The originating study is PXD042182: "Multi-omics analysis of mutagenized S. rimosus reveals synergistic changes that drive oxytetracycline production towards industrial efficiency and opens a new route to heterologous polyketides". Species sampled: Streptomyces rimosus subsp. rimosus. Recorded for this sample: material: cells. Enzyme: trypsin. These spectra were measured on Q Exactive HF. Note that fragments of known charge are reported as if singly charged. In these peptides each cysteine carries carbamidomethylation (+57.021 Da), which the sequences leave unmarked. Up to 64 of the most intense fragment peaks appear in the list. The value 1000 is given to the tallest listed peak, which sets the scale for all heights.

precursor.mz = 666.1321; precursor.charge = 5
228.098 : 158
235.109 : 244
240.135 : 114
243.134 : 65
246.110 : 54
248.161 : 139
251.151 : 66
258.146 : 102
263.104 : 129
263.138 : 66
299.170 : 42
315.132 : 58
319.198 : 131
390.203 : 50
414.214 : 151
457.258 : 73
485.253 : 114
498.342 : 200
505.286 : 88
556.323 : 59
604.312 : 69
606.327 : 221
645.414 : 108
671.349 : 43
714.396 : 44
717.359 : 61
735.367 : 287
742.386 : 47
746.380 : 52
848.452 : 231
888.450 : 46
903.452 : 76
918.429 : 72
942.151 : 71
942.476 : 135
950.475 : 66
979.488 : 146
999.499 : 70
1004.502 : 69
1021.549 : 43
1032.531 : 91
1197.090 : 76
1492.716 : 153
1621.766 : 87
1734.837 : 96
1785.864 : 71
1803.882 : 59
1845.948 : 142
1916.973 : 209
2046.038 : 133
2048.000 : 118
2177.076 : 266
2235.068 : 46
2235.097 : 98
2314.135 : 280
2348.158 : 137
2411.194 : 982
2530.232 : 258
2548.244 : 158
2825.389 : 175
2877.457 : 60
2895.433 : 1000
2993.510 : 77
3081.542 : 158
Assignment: SSASVAYLHPHMEAGDRPNLTLMLETWATK (almost certain, 99%)
Calculated monoisotopic mass: 3325.6224 Da
Precursor error: +0.5 ppm
Share of listed intensity explained: 66%
Cleavages seen: 15 of 29
Protein match: Choline oxidase (codA, A0ABY3YZV9)
Order not fixed by the main ion series: S1-A3, S4-V5, A6-L8, E13-A14, G15-T21, T26-W27, T29-K30
Peak annotations: b3-H2O (228.098), AY internal (235.109), ASV-H2O internal (240.135), LE internal (243.134), b3 (246.110), y2 (248.161), LH internal (251.151), ASV internal (258.146), b4-H2O (315.132), y3 (319.198), YLH internal (414.214), AYLH internal (485.253), y5 (606.327), y6-H2O (717.359), y6 (735.367), y7 (848.452), y8 (979.488), y21-H2O++ (1197.090), y16 (1845.948), y18 (2046.038), y19 (2177.076), b21 (2235.068), y20 (2314.135), b22 (2348.158), y21 (2411.194), y22-H2O (2530.232), y22 (2548.244), y25 (2895.433), y27 (3081.542)